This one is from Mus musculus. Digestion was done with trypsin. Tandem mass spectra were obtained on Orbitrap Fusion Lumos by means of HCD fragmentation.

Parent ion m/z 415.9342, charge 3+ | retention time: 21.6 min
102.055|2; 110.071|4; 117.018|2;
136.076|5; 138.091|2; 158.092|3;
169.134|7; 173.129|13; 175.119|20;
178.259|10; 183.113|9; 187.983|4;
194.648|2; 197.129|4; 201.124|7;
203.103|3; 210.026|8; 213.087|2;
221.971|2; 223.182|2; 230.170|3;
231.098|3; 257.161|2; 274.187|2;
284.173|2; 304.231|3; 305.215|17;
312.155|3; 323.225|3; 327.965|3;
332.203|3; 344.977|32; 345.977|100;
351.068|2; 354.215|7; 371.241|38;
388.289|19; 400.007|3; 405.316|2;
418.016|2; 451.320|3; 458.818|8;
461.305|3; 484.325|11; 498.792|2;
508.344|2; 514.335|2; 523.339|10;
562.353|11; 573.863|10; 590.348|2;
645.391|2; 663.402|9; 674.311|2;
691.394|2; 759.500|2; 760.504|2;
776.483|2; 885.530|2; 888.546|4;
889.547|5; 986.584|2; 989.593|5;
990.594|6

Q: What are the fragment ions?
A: 371.241 -> y3, 175.119 -> y1, 305.215 -> cleaved tag, 173.129 -> a2, 484.325 -> y4, 573.863 -> y7^2+, 523.339 -> y6^2+, 183.113 -> b2-18, 663.402 -> TEK(+304.21) internal, 458.818 -> y5^2+, 354.215 -> y3-17, 201.124 -> b2, 312.155 -> b3-18, 158.092 -> y1-17, 776.483 -> TEK(+304.21)I internal, 514.335 -> y6-18^2+, 274.187 -> y2, 645.391 -> TEK(+304.21)-18 internal, 102.055 -> imm. E, 257.161 -> y2-17

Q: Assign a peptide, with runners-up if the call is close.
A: VTEK(+304.21)IPVR (confidence 99%)

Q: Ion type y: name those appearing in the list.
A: y1, y2, y3, y4, y5, y6 and y7.

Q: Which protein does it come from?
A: Heterogeneous nuclear ribonucleoprotein U (Hnrnpu, Q8VEK3), residues 316 to 323.

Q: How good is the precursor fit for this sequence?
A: theoretical_mz=415.9332; error=+2.5 ppm.